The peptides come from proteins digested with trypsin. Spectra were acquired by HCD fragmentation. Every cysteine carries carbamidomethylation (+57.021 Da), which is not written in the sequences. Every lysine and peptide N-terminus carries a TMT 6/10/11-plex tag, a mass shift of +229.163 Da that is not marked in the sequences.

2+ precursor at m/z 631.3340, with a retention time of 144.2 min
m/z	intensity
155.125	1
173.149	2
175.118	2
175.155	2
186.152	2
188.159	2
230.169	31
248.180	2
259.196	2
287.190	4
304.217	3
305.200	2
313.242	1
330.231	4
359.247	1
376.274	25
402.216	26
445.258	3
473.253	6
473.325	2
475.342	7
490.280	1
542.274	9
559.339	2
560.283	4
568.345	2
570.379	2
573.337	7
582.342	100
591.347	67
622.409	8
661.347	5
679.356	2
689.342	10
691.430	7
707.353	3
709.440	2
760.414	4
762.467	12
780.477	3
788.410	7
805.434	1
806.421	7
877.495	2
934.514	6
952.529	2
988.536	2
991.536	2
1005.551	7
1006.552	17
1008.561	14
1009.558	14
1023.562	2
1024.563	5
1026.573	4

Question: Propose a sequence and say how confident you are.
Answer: GDAS(ph)FVK
How sure: 99%

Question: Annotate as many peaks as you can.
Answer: {"whole tag": 230.169, "a_1": 259.196, "b_1": 287.190, "y_1-17": 359.247, "y_1": 376.274, "b_2": 402.216, "a_3": 445.258, "b_3": 473.253, "y_2": 475.342, "b_4-98": 542.274, "prec-98^2": 582.342, "y_3": 622.409, "b_5-98": 689.342, "y_4-98": 691.430, "y_5-98": 762.467, "b_6-98": 788.410, "y_6-98": 877.495}